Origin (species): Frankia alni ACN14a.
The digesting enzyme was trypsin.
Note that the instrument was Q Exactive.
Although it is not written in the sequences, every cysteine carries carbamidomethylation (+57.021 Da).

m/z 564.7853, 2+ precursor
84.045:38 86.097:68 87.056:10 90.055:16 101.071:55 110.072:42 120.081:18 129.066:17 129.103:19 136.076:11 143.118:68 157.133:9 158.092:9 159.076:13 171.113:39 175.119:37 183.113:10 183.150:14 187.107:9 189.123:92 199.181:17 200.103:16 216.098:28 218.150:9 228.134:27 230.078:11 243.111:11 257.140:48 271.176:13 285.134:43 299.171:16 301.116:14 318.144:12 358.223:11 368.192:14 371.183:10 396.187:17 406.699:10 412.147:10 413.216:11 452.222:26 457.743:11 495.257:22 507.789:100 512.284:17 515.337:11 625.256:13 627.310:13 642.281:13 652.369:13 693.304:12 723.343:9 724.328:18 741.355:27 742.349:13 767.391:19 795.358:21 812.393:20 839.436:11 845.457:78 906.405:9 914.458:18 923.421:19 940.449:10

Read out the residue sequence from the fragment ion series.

For precursor m/z 564.7853 and charge 2+: neutral mass 1127.556 Da.

b series | from N-terminus | start H+ (1.007):
b2 171.113: +170.106 = a gap that could be A + V, or G + L/I
b3 228.134: +57.021 = G
b4 299.171: +71.037 = A
b5 413.216: +114.045 = N
b6 512.284: +99.068 = V
b7 627.310: +115.026 = D
b8 741.355: +114.045 = N
b9 812.393: +71.038 = A
b10 940.449: +128.056 = Q
Delta mass, final b ion to full peptide (MH+ minus water): 170.10 = a gap that could be A + V, or G + L/I

Combined: {170.106}GANVDNAQ{170.10}. These steps give only the mass of each gap.

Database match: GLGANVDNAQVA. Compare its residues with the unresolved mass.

GL weighs 170.106, for the gap of 170.106.
VA weighs 170.106, for the gap of 170.10.
Calculated mass 1127.557 Da; observed 1127.556 Da.

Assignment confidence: 0.99
Peak annotations: 84.045 immonium Q-NH3 | 86.097 immonium L/I | 87.056 immonium N | 90.055 y1 | 101.071 immonium Q | 143.118 a2 | 171.113 b2 | 189.123 y2 | 228.134 b3 | 243.111 int(GAN) | 271.176 a4 | 299.171 b4 | 301.116 int(DNA) | 396.187 b5-NH3 | 413.216 b5 | 495.257 b6-NH3 | 512.284 b6 | 627.310 b7 | 723.343 b8-H2O | 724.328 b8-NH3 | 741.355 b8 | 795.358 b9-NH3 | 812.393 b9 | 923.421 b10-NH3 | 940.449 b10